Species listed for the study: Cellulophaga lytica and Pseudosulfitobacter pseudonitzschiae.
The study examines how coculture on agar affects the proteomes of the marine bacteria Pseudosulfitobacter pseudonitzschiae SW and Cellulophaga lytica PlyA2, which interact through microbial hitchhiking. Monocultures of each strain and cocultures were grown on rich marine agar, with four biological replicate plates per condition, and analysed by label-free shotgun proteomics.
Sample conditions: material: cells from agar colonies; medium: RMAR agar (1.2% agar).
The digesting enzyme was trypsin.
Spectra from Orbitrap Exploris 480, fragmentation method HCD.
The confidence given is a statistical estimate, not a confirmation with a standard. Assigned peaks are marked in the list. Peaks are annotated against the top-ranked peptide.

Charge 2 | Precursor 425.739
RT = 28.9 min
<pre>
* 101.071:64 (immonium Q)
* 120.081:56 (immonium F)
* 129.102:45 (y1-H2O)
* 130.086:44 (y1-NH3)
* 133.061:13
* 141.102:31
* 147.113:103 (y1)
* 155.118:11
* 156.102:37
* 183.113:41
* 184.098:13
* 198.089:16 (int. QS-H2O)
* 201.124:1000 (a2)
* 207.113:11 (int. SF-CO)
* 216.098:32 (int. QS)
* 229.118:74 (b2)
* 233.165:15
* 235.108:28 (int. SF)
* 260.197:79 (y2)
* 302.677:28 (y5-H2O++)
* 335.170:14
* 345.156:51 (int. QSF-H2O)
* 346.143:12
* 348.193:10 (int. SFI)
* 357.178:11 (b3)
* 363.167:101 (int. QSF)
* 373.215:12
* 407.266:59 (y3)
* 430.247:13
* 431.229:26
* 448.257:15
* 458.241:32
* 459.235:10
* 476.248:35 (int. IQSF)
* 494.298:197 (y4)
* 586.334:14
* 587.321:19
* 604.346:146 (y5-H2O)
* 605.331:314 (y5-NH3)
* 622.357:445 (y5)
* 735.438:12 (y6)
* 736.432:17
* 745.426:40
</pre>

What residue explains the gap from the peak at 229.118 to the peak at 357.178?
Subtraction gives 128.060, which matches the residue mass of glutamine (Q) (128.059).

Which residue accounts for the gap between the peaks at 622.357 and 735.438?
The spacing of 113.081 matches leucine or isoleucine (L/I), whose residue mass is 113.084.

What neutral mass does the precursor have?
Evaluating 2 × (m/z − 1.00728) gives 849.463 Da.

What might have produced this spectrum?
1. DIQSFIK	99%

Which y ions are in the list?
y1, y2, y3, y4, y5 and y6.

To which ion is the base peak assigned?
The peak at m/z 201.124 is a2: the first 2 residues (DI), charge 1+, minus CO.

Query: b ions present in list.
b2 and b3.